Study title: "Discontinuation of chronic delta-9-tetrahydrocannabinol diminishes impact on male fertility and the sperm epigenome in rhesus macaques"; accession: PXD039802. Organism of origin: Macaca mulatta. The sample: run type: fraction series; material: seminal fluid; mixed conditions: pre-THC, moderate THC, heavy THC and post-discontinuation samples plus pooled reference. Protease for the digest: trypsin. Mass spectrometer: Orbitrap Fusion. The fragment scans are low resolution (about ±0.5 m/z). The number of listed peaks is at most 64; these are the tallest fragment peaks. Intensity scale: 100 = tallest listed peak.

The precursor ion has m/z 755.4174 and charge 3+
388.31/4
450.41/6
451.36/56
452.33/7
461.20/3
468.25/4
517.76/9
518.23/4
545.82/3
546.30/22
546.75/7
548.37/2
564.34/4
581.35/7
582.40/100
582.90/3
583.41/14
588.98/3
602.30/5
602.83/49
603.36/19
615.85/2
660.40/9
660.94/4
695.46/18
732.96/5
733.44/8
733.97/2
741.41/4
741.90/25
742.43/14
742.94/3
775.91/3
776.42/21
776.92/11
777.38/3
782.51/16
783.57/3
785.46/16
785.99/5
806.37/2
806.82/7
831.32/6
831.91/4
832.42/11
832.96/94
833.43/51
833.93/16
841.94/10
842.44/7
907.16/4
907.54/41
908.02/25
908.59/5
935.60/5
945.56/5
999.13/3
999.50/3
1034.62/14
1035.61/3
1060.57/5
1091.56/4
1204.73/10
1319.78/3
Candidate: [TMTpro]-SSVDELVGIDYSLMK[TMTpro] [confident, 99%]
Elemental formula: C88[13C]14H168N18[15N]4O32S
Calculated monoisotopic mass: 2263.2267 Da
Mass error: +1.6 ppm
Explained intensity: 66%
Backbone bonds with an ion: 9 of 14
Measured neutral mass: 2263.230 Da
Order taken from the database: S1-L6
Peak annotations:
- y1, 451.36
- y1 13C, 452.33
- b7^2, 517.76
- b8^2, 546.30
- y2-H2O, 564.34
- y2, 582.40
- b9^2, 602.83
- y8^2, 615.85
- b10^2, 660.40
- y3, 695.46
- b11-H2O^2, 732.96
- b11^2, 741.90
- b12-H2O^2, 776.42
- y4, 782.51
- y4 13C, 783.57
- b12^2, 785.46
- b13-H2O^2, 832.96
- b13^2, 841.94
- b14^2, 907.54
- b6, 935.60
- y5, 945.56
- b7, 1034.62
- b7 13C, 1035.61
- y6, 1060.57
- b8, 1091.56
- b9, 1204.73
- b10, 1319.78